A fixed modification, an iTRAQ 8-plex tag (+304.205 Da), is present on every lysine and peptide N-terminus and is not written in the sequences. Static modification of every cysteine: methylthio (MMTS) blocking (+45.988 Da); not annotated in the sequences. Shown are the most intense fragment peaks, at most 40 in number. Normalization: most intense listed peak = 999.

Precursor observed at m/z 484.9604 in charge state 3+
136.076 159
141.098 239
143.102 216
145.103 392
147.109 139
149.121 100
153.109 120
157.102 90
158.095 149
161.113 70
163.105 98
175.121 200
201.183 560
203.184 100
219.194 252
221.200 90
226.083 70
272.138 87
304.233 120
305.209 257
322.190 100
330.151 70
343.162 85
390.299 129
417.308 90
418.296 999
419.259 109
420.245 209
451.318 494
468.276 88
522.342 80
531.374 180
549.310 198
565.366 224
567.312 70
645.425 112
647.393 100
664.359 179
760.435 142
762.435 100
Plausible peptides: {"ILNDQNK": "99%"}
Modifications: only the fixed ones
Monoisotopic mass: 1451.8558 Da
Share of listed intensity explained: 33%
Backbone bonds with an ion: 6 of 6
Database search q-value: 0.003
Protein match: Kinectin (KTN1, Q86UP2)
What each peak is: 418.296 b1 | 451.318 y1 | 565.366 y2 | 531.374 b2 | 760.435 b4 | 390.299 a1 | 645.425 b3 | 343.162 int. LND

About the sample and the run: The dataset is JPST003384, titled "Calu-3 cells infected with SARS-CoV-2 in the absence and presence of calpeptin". Species: Homo sapiens. Conditions of this sample: strain: Calu-3; material: cells. Proteins were cut into peptides with trypsin. Tandem mass spectra were obtained on TripleTOF 5600.